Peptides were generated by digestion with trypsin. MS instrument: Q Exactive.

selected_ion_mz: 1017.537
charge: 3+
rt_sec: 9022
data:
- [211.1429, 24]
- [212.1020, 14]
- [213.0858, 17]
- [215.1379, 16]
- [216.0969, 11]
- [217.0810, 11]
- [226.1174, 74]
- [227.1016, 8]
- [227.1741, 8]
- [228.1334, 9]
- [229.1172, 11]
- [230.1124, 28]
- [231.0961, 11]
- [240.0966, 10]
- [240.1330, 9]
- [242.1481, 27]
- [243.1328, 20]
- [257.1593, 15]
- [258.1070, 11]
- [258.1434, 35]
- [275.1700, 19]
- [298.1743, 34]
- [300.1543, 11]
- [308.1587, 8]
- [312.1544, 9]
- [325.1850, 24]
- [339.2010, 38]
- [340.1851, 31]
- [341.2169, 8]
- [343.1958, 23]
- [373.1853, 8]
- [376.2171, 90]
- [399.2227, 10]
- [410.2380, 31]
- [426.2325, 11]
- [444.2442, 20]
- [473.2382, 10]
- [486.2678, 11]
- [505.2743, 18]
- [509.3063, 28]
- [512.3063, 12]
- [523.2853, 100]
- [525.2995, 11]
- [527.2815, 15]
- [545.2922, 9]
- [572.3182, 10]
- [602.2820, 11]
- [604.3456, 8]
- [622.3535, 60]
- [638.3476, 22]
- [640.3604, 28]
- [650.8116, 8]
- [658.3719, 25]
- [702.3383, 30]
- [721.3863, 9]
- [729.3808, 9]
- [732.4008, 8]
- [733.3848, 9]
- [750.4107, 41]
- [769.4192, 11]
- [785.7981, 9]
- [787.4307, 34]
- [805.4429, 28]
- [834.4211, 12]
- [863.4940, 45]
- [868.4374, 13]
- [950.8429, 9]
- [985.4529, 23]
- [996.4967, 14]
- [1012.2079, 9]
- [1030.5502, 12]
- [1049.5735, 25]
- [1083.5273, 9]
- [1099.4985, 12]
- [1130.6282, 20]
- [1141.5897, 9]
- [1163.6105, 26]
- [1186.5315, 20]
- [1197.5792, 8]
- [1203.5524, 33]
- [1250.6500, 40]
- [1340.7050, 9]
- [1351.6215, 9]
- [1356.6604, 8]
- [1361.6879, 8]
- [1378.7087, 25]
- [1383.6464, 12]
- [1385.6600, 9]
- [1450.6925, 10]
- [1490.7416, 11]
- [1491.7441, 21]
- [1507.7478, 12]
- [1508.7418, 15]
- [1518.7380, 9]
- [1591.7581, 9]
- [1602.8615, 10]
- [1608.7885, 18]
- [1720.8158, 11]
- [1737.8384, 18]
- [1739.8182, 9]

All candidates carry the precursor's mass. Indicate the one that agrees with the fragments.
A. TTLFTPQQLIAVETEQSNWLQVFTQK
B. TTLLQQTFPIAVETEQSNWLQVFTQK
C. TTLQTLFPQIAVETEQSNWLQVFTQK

Answer: C

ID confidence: 0.99
Explained peaks:
y4	523.2853
y3	376.2171
int PQ	226.1174
y5	622.3535
y7	863.4940
y6	750.4107
y10	1250.6500
int PQI	339.2010
y2-NH3	258.1434
b3-H2O	298.1743
b7-H2O	787.4307
int PQIA	410.2380
b7	805.4429
int QT	230.1124
int PQIAV	509.3063
b6-H2O	640.3604
int LQ	242.1481
y9	1163.6105
y11	1378.7087
b6	658.3719
y8	1049.5735
int TLQ-H2O	325.1850
int TLQ	343.1958
int PQIAVE	638.3476
b4	444.2442
y2	275.1700
y14	1737.8384
y13	1608.7885
y4-H2O	505.2743
int ET-H2O	213.0858
int TL	215.1379
b5-H2O	527.2815
y12 13C	1508.7418
y2-H2O	257.1593
int QT-H2O	212.1020
y12	1507.7478
b9	1030.5502
int EQ	258.1070
b4-H2O	426.2325
y14-NH3	1720.8158
int VE	229.1172
int ET	231.0961
int LFPQ	486.2678
int QS	216.0969
int AVE	300.1543
int EQ-H2O	240.0966
b5	545.2922
int QV	228.1334
y13-NH3	1591.7581
y6-NH3	733.3848
y5-H2O	604.3456
y11-NH3	1361.6879
int FPQ	373.1853
int LQV	341.2169
y6-H2O	732.4008